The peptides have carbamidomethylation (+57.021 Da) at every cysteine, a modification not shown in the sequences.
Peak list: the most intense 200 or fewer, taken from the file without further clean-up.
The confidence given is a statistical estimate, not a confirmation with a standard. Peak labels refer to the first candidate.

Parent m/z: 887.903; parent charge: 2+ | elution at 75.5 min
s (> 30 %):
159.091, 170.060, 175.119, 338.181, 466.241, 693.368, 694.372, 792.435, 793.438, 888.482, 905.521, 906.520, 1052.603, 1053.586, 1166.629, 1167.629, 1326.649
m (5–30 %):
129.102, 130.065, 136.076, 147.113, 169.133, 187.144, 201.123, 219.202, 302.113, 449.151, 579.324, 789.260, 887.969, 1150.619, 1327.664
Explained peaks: 175.119 y1+, 338.181 y2+, 466.241 y3+, 579.324 y4+, 693.368 y5+, 792.435 y6+, 905.521 y7+, 1166.629 y9+, 1326.649 y10+, 302.113 b2+, 449.151 b3+, 136.076 imm(Y), 159.091 imm(W), 694.372 y5+ 13C, 793.438 y6+ 13C, 906.520 y7+ 13C, 1167.629 y9+ 13C, 1327.664 y10+ 13C
Candidate peptides:
1. WDM(+15.99)CNFLVNLQYR [very strong]
Mods: oxidation on M3; Elemental formula: C79H115N21O22S2; Intensity explained: 74%; Cleavages seen: 10 of 12; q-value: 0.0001; Protein: Lysosomal protective protein (Ctsa, P16675); Protein positions: 353-365; Precursor neutral mass: 1773.791 Da; Stretches of unproven order: W1-D2, N5-F6

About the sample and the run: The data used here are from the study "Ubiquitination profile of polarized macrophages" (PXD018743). Sample species: Mus musculus. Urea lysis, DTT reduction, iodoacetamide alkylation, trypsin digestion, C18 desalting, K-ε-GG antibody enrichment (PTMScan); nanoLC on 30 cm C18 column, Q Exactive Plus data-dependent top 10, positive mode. Experimental condition: material: macrophages; treatment: lipopolysaccharide; extract: K-ε-GG ubiquitin remnant peptide enrichment. Protein digestion was performed with trypsin. The peptide ions were fragmented by HCD.